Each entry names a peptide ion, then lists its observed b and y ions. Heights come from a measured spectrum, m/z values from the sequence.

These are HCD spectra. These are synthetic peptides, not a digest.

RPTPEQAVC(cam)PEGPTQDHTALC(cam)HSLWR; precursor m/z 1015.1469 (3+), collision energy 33
175.119 : 0.607 "y1"
254.161 : 0.204 "b2"
355.209 : 0.108 "b3"
361.198 : 0.149 "y2"
390.704 : 0.401 "b7²⁺"
474.282 : 0.144 "y3"
561.314 : 0.316 "y4"
581.304 : 0.198 "b5"
640.819 : 0.290 "y10²⁺"
698.373 : 0.375 "y5"
709.363 : 0.179 "b6"
780.400 : 0.522 "b7"
858.404 : 0.592 "y6"
861.412 : 0.119 "y14²⁺"
879.468 : 0.747 "b8"
889.923 : 0.231 "y15²⁺"
971.488 : 0.683 "y7"
1002.971 : 0.204 "y17²⁺"
1039.499 : 0.776 "b9"
1042.525 : 1.000 "y8"
1082.986 : 0.146 "y18²⁺"
1143.573 : 0.997 "y9"
1265.594 : 0.623 "b11"
1280.632 : 0.513 "y10"
1322.616 : 0.416 "b12"
1395.640 : 0.292 "y24²⁺"
1395.659 : 0.292 "y11"
1763.802 : 0.157 "b16"

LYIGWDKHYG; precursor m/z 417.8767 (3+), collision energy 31
239.103 : 0.322 "y2"
277.155 : 0.282 "b2"
376.162 : 1.000 "y3"
403.185 : 0.154 "y6²⁺"
431.696 : 0.519 "y7²⁺"
488.238 : 0.279 "y8²⁺"
504.257 : 0.304 "y4"
569.769 : 0.062 "y9²⁺"
619.283 : 0.399 "y5"
805.363 : 0.136 "y6"
862.384 : 0.771 "y7"
975.468 : 0.052 "y8"

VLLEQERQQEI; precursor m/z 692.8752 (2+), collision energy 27
132.102 : 0.066 "y1"
213.160 : 1.000 "b2"
261.145 : 0.082 "y2"
326.244 : 0.242 "b3"
389.203 : 0.055 "y3"
455.286 : 0.150 "b4"
465.736 : 0.037 "y7²⁺"
498.777 : 0.049 "b8²⁺"
517.262 : 0.031 "y4"
530.257 : 0.023 "y8²⁺"
562.807 : 0.198 "b9²⁺"
583.345 : 0.058 "b5"
586.799 : 0.252 "y9²⁺"
627.328 : 0.538 "b10²⁺"
643.341 : 0.082 "y10²⁺"
673.363 : 0.235 "y5"
712.388 : 0.058 "b6"
802.405 : 0.286 "y6"
868.489 : 0.149 "b7"
930.464 : 0.514 "y7"
996.547 : 0.209 "b8"
1059.506 : 0.723 "y8"
1124.606 : 0.304 "b9"
1172.591 : 0.856 "y9"
1253.648 : 0.073 "b10"
1285.675 : 0.065 "y10"

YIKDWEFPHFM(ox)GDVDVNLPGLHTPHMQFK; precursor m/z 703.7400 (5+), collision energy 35
147.113 : 0.211 "y1"
277.155 : 0.123 "b2"
294.181 : 0.260 "y2"
345.673 : 0.023 "y5²⁺"
380.199 : 0.031 "y9³⁺"
394.200 : 0.047 "y6²⁺"
422.240 : 0.114 "y3"
431.557 : 0.259 "y11³⁺"
444.723 : 0.050 "y7²⁺"
455.221 : 0.027 "b10³⁺"
507.266 : 0.030 "y13³⁺"
513.253 : 0.117 "y8²⁺"
520.277 : 0.166 "b4"
553.280 : 0.177 "y4"
561.582 : 0.035 "b13³⁺"
569.795 : 0.036 "y9²⁺"
598.306 : 0.156 "y10²⁺"
608.793 : 0.026 "b9²⁺"
646.832 : 1.000 "y11²⁺"
690.339 : 0.145 "y5"
703.374 : 0.520 "y12²⁺"
760.396 : 0.076 "y13²⁺"
784.356 : 0.057 "b12²⁺"
787.392 : 0.394 "y6"
835.398 : 0.099 "b6"
841.869 : 0.135 "b13²⁺"
867.443 : 0.042 "y15²⁺"
888.440 : 0.170 "y7"
891.403 : 0.063 "b14²⁺"
948.917 : 0.196 "b15²⁺"
982.467 : 0.108 "b7"
998.451 : 0.091 "b16²⁺"
1025.499 : 0.064 "y8"
1055.472 : 0.057 "b17²⁺"
1292.657 : 0.054 "y11"

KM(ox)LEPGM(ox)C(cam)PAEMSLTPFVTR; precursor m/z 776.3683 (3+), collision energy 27
175.119 : 0.115 "y1"
276.167 : 0.080 "y2"
310.182 : 0.153 "y5²⁺"
389.222 : 0.092 "b3"
518.264 : 0.682 "b4"
574.251 : 0.202 "b10²⁺"
619.356 : 1.000 "y5"
638.772 : 0.425 "b11²⁺"
674.850 : 0.217 "y12²⁺"
704.292 : 0.101 "b12²⁺"
720.404 : 0.772 "y6"
754.865 : 0.112 "y13²⁺"
804.350 : 0.066 "b14²⁺"
819.374 : 0.174 "b7"
833.488 : 0.375 "y7"
854.874 : 0.101 "b15²⁺"
905.420 : 0.359 "y16²⁺"
920.520 : 0.920 "y8"
979.405 : 0.239 "b8"
1051.560 : 0.602 "y9"
1180.603 : 0.260 "y10"
1276.537 : 0.119 "b11"
1348.693 : 0.167 "y12"

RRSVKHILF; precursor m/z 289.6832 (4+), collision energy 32
157.108 : 0.123 "b2²⁺"
166.086 : 1.000 "y1"
250.159 : 0.152 "b4²⁺"
255.493 : 0.076 "b6³⁺"
279.170 : 0.091 "y2"
313.210 : 0.087 "b2"
314.206 : 0.459 "b5²⁺"
382.736 : 0.345 "b6²⁺"
439.278 : 0.321 "b7²⁺"
499.310 : 0.681 "b4"
500.309 : 0.153 "y8²⁺"
627.405 : 0.607 "b5"
764.464 : 0.088 "b6"

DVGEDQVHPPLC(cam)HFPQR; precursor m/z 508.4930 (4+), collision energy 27
175.119 : 0.007 "y1"
215.103 : 0.130 "b2"
272.124 : 0.008 "b3"
342.682 : 0.008 "y5²⁺"
384.531 : 0.007 "y9³⁺"
400.230 : 0.141 "y3"
422.698 : 0.019 "y6²⁺"
430.217 : 0.011 "y10³⁺"
505.926 : 0.021 "y12³⁺"
527.766 : 0.033 "y8²⁺"
544.268 : 0.106 "y13³⁺"
547.299 : 0.058 "y4"
576.293 : 0.448 "y9²⁺"
587.283 : 0.052 "y14³⁺"
606.290 : 1.000 "y15³⁺"
639.313 : 0.008 "y16³⁺"
644.822 : 0.174 "y10²⁺"
684.358 : 0.046 "y5"
694.356 : 0.030 "y11²⁺"
758.385 : 0.025 "y12²⁺"
815.899 : 0.175 "y13²⁺"
844.388 : 0.020 "y6"
1054.525 : 0.007 "y8"
1151.578 : 0.026 "y9"